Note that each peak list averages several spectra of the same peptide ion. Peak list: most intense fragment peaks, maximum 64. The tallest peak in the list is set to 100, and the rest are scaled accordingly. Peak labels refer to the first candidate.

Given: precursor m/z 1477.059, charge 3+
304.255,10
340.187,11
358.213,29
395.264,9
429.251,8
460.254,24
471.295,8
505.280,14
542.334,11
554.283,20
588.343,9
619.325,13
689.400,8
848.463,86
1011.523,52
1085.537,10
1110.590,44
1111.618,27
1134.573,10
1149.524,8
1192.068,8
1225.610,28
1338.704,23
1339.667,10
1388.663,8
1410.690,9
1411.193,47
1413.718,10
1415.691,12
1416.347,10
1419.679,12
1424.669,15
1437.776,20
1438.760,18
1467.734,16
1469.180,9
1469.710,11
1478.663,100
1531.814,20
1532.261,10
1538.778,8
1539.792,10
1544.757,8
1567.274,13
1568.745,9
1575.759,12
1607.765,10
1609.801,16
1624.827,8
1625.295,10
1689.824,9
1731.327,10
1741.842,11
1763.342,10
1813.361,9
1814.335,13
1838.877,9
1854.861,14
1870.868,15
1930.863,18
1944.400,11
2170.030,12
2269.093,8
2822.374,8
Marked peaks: 460.254 (y4), 588.343 (y5), 848.463 (y7), 1011.523 (y8), 1110.590 (y9), 1225.610 (y10), 1338.704 (y11), 1437.776 (y12), 1609.801 (y14), 1854.861 (y16), 1134.573 (y20(2+)), 1192.068 (y21(2+)), 1411.193 (y25(2+)), 1467.734 (y26(2+)), 1531.814 (y28(2+)), 1567.274 (y29(2+)), 1624.827 (y30(2+)), 1813.361 (y33(2+)), 1870.868 (y34(2+)), 1944.400 (y35(2+)), 1415.691 (y38(3+)), 395.264 (b4), 542.334 (b5), 689.400 (b6), 1424.669 (b13), 1838.877 (y34-CH4SO(2+)), 1478.663 (b14-NH3), 1544.757 (b15-CH4SO), 1930.863 (b18-NH3), 340.187 (internal PIE), 358.213 (internal PIF), 429.251 (internal APIF), 505.280 (internal PIFF), 554.283 (internal PIEVD), 1438.760 (y12 isotope)
Peptide: IAPIFFN[Deamidated]TM[Oxidation]EDAGALPIEVDVSNLNMGDVIDVYPYKGEVR (confidence 90%); or IAPIFFNTM[Oxidation]EDAGALPIEVDVSN[Deamidated]LNMGDVIDVYPYKGEVR (confidence 10%)
The site of the modification is ambiguous.
Modifications: deamidation on N7 and oxidation on M9
Backbone bonds with an ion: 23 of 39
From protein: Aconitate hydratase B (acnB, P36683)
Protein's organism: Escherichia coli

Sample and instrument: Taxon: Escherichia coli. These are HCD spectra.